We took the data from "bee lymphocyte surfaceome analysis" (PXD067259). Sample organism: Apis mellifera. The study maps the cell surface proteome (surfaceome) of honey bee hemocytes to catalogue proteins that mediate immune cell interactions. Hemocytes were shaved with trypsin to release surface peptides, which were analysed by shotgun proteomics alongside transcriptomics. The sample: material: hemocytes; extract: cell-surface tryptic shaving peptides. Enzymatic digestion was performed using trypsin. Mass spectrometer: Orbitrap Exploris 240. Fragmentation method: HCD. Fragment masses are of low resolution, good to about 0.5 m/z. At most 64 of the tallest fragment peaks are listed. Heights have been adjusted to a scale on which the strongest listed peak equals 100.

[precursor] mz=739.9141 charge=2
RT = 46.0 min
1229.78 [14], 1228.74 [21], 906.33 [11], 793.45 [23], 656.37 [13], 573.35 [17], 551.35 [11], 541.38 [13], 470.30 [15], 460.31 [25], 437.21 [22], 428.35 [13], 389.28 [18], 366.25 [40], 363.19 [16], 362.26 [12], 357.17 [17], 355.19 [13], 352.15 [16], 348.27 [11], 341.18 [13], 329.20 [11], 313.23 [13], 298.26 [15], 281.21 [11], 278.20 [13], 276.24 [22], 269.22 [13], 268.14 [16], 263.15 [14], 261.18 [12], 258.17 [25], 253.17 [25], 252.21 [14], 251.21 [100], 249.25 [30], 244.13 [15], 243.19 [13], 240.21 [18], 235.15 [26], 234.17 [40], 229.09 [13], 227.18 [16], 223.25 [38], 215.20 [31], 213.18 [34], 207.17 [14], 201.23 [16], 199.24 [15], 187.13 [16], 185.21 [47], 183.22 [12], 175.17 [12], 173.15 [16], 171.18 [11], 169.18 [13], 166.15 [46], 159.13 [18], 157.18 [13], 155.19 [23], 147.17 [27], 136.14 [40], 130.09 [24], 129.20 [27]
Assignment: LHDALDQLLALEK
Confidence: high
Alternatives: none close
PTMs: none; Chemical formula: C66H111N17O21; Calculated monoisotopic mass: 1477.8140 Da; Matched intensity: 32%; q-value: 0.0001; Organism: Apis mellifera; Precursor neutral mass: 1477.814 Da
Ions assigned:
147.17	y1
276.24	y2
389.28	y3
460.31	y4
573.35	y5
1228.74	y11
251.21	b2
366.25	b3
437.21	b4
793.45	b7
129.20	y1-H2O
258.17	y2-H2O
348.27	b3-H2O
223.25	a2
1229.78	y11 13C